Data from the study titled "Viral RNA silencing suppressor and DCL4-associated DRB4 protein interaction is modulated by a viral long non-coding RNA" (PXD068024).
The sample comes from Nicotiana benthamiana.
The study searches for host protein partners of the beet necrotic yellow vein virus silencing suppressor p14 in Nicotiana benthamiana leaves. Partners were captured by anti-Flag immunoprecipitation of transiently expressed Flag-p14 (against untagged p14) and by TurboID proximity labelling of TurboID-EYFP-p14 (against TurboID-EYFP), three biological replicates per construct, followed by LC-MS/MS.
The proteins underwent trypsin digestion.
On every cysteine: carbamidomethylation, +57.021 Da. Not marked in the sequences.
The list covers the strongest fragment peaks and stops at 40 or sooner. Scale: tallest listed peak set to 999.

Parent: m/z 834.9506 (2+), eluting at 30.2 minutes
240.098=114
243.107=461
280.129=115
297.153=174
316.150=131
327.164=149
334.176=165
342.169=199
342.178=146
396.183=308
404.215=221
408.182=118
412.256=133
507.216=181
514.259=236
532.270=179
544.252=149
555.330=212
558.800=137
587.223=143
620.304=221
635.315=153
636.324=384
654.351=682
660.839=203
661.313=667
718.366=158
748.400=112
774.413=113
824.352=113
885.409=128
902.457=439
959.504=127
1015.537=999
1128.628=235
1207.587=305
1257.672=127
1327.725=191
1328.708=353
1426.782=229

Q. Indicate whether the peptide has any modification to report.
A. No reportable modification.

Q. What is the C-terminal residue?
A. Lysine (K).

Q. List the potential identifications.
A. NQVAQLLQLEQEQK
Reliability: 99%

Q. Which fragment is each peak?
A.
y3: 404.215
y4: 532.270
y5: 661.313
y6: 774.413
y7: 902.457
y8: 1015.537
y9: 1128.628
y11: 1327.725
y12: 1426.782
b2: 243.107
b3: 342.178
b6: 654.351
y4-H2O: 514.259
b4-NH3: 396.183
VAQL internal: 412.256

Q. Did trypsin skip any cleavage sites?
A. No missed cleavages.